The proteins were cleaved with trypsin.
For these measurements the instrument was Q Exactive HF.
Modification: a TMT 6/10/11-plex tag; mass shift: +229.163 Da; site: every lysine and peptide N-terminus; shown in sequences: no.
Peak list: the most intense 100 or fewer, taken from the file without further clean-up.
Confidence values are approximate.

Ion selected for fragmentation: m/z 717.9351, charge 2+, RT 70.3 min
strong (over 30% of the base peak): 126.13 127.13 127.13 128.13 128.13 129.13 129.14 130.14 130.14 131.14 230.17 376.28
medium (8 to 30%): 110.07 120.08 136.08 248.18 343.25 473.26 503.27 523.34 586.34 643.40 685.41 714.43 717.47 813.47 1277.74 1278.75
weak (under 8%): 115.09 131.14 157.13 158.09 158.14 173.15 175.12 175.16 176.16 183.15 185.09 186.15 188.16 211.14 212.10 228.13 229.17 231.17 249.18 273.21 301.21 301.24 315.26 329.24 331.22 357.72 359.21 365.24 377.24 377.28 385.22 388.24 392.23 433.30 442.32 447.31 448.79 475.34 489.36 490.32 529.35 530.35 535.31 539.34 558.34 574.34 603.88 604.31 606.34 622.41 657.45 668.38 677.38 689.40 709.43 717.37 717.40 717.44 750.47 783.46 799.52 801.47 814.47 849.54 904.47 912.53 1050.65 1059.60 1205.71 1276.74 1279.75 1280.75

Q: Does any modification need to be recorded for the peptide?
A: No modifications to list.

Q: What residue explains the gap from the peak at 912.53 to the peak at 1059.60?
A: The spacing of 147.07 matches phenylalanine (F), whose residue mass is 147.07.

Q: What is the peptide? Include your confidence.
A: ENLVQVFK (99%)

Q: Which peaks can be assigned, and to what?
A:
128.13 → reporter ion
230.17 → cleaved tag
130.14 → reporter ion
130.14 → reporter ion
127.13 → reporter ion
129.14 → reporter ion
128.13 → reporter ion
131.14 → reporter ion
129.13 → reporter ion
126.13 → reporter ion
127.13 → reporter ion
376.28 → y1
813.47 → b5
473.26 → b2
586.34 → b3
120.08 → F immonium
685.41 → b4
523.34 → y2
558.34 → a3
231.17 → cleaved tag isotope
359.21 → b1
750.47 → y4
622.41 → y3
912.53 → b6
668.38 → b4-NH3
331.22 → a1
849.54 → y5
377.28 → y1 isotope
709.43 → parent-NH3++
131.14 → reporter ion
814.47 → b5 isotope
1059.60 → b7

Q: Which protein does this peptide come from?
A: Distal membrane arm assembly component 2 like (DMAC2L, A0A9L0S894), residues 304 to 311.

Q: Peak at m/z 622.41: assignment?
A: Peak at m/z 622.41, assigned y3: the last 3 residues (VFK), charge 1+.